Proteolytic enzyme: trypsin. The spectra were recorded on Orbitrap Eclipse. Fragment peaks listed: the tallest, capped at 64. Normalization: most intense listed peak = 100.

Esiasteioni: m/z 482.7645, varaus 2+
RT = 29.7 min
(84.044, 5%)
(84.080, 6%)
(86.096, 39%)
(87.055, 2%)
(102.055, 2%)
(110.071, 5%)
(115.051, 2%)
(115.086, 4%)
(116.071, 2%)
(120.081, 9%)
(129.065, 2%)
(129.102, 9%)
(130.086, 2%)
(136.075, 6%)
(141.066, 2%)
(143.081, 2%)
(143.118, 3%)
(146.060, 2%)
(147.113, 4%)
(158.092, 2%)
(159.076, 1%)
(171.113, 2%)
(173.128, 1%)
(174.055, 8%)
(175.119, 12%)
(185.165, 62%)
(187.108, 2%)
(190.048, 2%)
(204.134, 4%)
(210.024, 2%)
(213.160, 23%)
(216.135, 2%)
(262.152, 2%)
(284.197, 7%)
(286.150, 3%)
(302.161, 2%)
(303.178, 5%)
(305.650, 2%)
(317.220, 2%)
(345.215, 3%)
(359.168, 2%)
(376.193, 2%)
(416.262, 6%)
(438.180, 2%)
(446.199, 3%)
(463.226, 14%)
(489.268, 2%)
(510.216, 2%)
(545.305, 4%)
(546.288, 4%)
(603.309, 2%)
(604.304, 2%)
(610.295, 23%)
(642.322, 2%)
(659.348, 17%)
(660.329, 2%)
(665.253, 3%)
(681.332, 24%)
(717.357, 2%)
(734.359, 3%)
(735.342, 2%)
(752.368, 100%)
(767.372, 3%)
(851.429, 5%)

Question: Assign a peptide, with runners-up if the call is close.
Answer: LVAAFSNSR, 0.99

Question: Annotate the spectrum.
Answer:
* 86.10 = Imm-L/I
* 87.06 = Imm-N
* 115.09 = AA-CO internal
* 120.08 = Imm-F
* 143.08 = AA internal
* 143.12 = VA-CO internal
* 158.09 = y1-NH3
* 171.11 = VA internal
* 175.12 = y1
* 185.17 = a2
* 213.16 = b2
* 262.15 = y2
* 284.20 = b3
* 305.65 = y5++
* 359.17 = y3-NH3
* 376.19 = y3
* 446.20 = y4-NH3
* 463.23 = y4
* 610.30 = y5
* 681.33 = y6
* 734.36 = y7-H2O
* 735.34 = y7-NH3
* 752.37 = y7
* 851.43 = y8